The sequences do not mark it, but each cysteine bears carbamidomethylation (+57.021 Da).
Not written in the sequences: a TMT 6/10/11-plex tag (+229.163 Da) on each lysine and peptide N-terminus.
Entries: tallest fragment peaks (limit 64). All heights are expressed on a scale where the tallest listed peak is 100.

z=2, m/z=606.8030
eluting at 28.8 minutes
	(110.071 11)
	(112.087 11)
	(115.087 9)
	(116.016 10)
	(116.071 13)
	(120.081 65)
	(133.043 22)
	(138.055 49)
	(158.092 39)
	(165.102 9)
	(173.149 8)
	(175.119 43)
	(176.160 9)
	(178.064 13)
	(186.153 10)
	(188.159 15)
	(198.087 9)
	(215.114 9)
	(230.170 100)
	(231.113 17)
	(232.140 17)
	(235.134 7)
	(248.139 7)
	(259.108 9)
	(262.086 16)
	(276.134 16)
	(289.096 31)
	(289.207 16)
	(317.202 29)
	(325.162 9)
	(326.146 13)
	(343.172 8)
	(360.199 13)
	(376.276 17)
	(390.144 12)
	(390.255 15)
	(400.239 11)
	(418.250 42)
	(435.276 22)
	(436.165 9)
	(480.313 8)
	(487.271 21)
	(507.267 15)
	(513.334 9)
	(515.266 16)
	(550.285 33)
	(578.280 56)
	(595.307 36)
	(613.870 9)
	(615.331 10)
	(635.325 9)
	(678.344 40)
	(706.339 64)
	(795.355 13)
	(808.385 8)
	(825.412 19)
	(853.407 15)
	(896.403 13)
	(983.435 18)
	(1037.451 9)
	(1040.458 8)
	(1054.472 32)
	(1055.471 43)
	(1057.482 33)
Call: STCQFQGR
Certainty: near certain
Other contenders: none close
Modifications: only the fixed ones
Calculated mass: 1211.5920 Da
Precursor error: -0.5 ppm
Source protein: Protein kinase C-binding protein NELL2 (Nell2, Q61220)
Measured neutral mass: 1211.591 Da
Residues whose order the peaks leave open: none
Annotated peaks:
	(110.071 11) = unknown
	(112.087 11) = imm(R-NH3)
	(115.087 9) = unknown
	(116.016 10) = unknown
	(116.071 13) = unknown
	(120.081 65) = imm(F)
	(133.043 22) = imm(C(cam))
	(138.055 49) = unknown
	(158.092 39) = y1-NH3
	(165.102 9) = unknown
	(173.149 8) = unknown
	(175.119 43) = y1
	(176.160 9) = unknown
	(178.064 13) = unknown
	(186.153 10) = unknown
	(188.159 15) = unknown
	(198.087 9) = unknown
	(215.114 9) = y2-NH3
	(230.170 100) = cleaved tag
	(231.113 17) = unknown
	(232.140 17) = y2
	(235.134 7) = unknown
	(248.139 7) = unknown
	(259.108 9) = unknown
	(262.086 16) = unknown
	(276.134 16) = unknown
	(289.096 31) = unknown
	(289.207 16) = a1
	(317.202 29) = b1
	(325.162 9) = unknown
	(326.146 13) = unknown
	(343.172 8) = y3-NH3
	(360.199 13) = y3
	(376.276 17) = unknown
	(390.144 12) = internal TCQ
	(390.255 15) = a2
	(400.239 11) = b2-H2O
	(418.250 42) = b2
	(435.276 22) = unknown
	(436.165 9) = internal CQF
	(480.313 8) = unknown
	(487.271 21) = unknown
	(507.267 15) = y4
	(513.334 9) = unknown
	(515.266 16) = unknown
	(550.285 33) = a3
	(578.280 56) = b3
	(595.307 36) = unknown
	(613.870 9) = unknown
	(615.331 10) = unknown
	(635.325 9) = y5
	(678.344 40) = a4
	(706.339 64) = b4
	(795.355 13) = y6
	(808.385 8) = unknown
	(825.412 19) = a5
	(853.407 15) = b5
	(896.403 13) = y7
	(983.435 18) = unknown
	(1037.451 9) = unknown
	(1040.458 8) = unknown
	(1054.472 32) = unknown
	(1055.471 43) = unknown
	(1057.482 33) = unknown

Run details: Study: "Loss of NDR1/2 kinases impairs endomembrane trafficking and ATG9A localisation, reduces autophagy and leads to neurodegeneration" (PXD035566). Sample: Mus musculus. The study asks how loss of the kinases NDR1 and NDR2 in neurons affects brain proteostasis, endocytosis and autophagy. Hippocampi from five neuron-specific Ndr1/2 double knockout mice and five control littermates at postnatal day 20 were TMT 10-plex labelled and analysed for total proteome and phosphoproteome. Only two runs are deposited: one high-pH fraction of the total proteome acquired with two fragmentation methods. Sample conditions: strain: C57BL/6J background; material: hippocampus; time: postnatal day 20; extract: total proteome (phospho-enrichment flow-through), high-pH reversed-phase fraction; tmt mix: 5 control and 5 Ndr1/2 double knockout hippocampi; fraction: high-pH fraction 4. Cleaved with trypsin. Instrument = Orbitrap Eclipse; fragmentation = HCD.